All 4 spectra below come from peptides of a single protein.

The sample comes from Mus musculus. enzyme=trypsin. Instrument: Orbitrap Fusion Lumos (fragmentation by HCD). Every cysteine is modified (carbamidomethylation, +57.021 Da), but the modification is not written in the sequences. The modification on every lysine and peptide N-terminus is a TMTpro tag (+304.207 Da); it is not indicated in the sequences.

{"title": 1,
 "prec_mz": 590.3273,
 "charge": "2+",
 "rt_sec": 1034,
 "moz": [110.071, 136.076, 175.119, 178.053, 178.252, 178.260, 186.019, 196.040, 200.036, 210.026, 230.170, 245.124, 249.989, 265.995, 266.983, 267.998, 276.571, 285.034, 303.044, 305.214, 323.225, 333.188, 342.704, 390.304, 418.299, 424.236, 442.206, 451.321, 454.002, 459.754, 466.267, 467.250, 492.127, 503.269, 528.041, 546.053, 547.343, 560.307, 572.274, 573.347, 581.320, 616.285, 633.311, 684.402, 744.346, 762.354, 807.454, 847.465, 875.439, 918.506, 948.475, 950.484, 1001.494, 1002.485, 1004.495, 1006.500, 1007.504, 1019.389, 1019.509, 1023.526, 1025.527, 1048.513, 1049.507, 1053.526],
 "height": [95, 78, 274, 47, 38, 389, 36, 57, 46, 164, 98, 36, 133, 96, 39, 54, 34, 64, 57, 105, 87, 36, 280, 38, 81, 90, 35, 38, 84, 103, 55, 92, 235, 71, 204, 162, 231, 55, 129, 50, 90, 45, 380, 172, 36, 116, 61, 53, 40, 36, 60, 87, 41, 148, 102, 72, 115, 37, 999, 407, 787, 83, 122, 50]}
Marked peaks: y1 +R 175.119; y3 +AS 333.188; y5 +HY 633.311; y6 +E 762.354; b1 +I 418.299; b2 +E 547.343; b3 +H 684.402; b4 +Y 847.465; b4²⁺ 424.236; b5 +A 918.506; b5²⁺ 459.754; b6²⁺ +S 503.269; y2-NH3 245.124; y5-NH3 616.285; y6-H2O 744.346; a1 390.304; parent-H2O²⁺ 581.320; Imm-H 110.071; Imm-Y 136.076; tag ion 305.214
Matches:
1) IEHYASR, very high

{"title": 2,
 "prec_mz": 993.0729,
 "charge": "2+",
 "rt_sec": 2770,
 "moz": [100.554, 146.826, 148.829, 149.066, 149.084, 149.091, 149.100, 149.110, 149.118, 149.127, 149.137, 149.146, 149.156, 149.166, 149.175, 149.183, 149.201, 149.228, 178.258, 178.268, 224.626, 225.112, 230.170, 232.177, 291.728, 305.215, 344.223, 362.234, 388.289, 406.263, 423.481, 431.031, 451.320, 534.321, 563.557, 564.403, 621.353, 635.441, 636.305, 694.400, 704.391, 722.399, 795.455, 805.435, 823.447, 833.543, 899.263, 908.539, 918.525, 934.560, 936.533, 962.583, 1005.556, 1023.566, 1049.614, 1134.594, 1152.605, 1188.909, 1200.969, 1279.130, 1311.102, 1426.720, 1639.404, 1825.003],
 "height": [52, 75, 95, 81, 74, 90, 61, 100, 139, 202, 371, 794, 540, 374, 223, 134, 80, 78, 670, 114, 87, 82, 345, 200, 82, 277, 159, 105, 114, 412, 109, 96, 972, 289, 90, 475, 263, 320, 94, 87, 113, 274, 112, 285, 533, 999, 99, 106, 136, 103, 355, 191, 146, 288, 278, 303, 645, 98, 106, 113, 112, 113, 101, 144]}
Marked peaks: y1 +K 451.320; y2 +I 564.403; y3 +A 635.441; y5 +PT 833.543; y6 +E 962.583; y7 +S 1049.614; b1 +T 406.263; b2 +Q 534.321; b3 +S 621.353; b4 +T 722.399; b5 +T 823.447; b6 +L 936.533; b7 +S 1023.566; b8 +E 1152.605; b4-H2O 704.391; b5-H2O 805.435; b6-H2O 918.525; b7-H2O 1005.556; b8-H2O 1134.594; a5 795.455; a6 908.539; tag ion 305.215
Matches:
1) TQSTTLSEPTAIK, very high

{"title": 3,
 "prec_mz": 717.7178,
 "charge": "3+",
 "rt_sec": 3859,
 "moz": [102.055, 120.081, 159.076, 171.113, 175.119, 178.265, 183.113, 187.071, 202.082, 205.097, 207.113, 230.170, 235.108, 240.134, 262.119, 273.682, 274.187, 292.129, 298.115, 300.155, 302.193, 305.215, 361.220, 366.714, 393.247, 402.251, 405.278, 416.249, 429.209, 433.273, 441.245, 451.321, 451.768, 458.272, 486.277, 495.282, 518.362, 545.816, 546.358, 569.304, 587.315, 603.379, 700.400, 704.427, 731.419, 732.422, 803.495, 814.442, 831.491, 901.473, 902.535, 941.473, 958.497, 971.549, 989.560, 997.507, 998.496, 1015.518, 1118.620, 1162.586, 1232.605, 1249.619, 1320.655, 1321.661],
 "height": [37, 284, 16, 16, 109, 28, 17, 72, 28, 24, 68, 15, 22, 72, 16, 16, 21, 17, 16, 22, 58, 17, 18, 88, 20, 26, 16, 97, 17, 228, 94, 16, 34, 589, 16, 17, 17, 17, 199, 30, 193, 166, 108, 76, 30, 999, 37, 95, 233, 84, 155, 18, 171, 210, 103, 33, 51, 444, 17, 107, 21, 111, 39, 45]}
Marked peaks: y1 +R 175.119; y2 +V 274.187; y3 +S 361.220; y4 +P 458.272; y5 +E 587.315; y6 +I 700.400; y7 +N 814.442; y8 +S 901.473; y9 +G 958.497; y10 +G 1015.518; y11 +F 1162.586; y12 +S 1249.619; y13 +A 1320.655; b1 +Q 433.273; b2 +L 546.358; b3 +G 603.379; b4 +E 732.422; b5 +V 831.491; b6 +A 902.535; b7 +S 989.560; y4-NH3 441.245; y5-H2O 569.304; y9-NH3 941.473; y10-H2O 997.507; y10-NH3 998.496; b7-H2O 971.549; b8-H2O 1118.620; a1 405.278; a2 518.362; a4 704.427; a5 803.495; internal AS 159.076; internal LG 171.113; internal GE 187.071; internal SN 202.082; internal FG 205.097; internal SF-CO 207.113; internal SF 235.108; internal FGG 262.119; internal SFG 292.129; internal LGE 300.155; Imm-E 102.055; Imm-F 120.081; tag ion 305.215; y13 13C 1321.661
Matches:
1) QLGEVASFGGSNIEPSVR, very high

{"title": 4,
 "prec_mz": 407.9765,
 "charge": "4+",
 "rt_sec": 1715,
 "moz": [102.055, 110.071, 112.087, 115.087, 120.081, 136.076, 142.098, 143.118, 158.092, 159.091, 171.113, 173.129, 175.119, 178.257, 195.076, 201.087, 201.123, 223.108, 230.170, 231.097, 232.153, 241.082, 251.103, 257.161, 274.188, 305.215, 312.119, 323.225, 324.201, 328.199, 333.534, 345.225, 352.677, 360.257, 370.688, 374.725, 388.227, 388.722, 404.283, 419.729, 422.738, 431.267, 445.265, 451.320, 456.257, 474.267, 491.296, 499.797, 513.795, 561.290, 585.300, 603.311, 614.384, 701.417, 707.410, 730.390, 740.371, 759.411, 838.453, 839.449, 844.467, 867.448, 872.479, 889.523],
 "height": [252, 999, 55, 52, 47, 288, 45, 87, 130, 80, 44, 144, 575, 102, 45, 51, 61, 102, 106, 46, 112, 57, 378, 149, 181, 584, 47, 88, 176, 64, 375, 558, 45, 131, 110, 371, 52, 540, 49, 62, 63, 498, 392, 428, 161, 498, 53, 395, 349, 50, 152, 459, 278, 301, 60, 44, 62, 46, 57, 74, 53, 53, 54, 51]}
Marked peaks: y1 +R 175.119; y2 +V 274.188; y3 +A 345.225; y4 +E 474.267; y5 +E 603.311; y6 +H 740.371; y6²⁺ 370.688; b1 +W 491.296; b2²⁺ +R 324.201; b3²⁺ +E 388.722; b4 +L 889.523; b4²⁺ 445.265; b5²⁺ +H 513.795; y1-NH3 158.092; y2-NH3 257.161; y3-NH3 328.199; y4-H2O 456.257; y5-H2O 585.300; y9-NH3²⁺ 561.290; b3-NH3 759.411; internal AV-CO 143.118; internal AV 171.113; internal EA 201.087; Imm-E 102.055; Imm-H 110.071; Imm-R-NH3 112.087; Imm-W 159.091; tag ion 305.215
Matches:
1) WRELHEEAVR, very high

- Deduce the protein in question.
  Dystrophin (Dmd, P11531).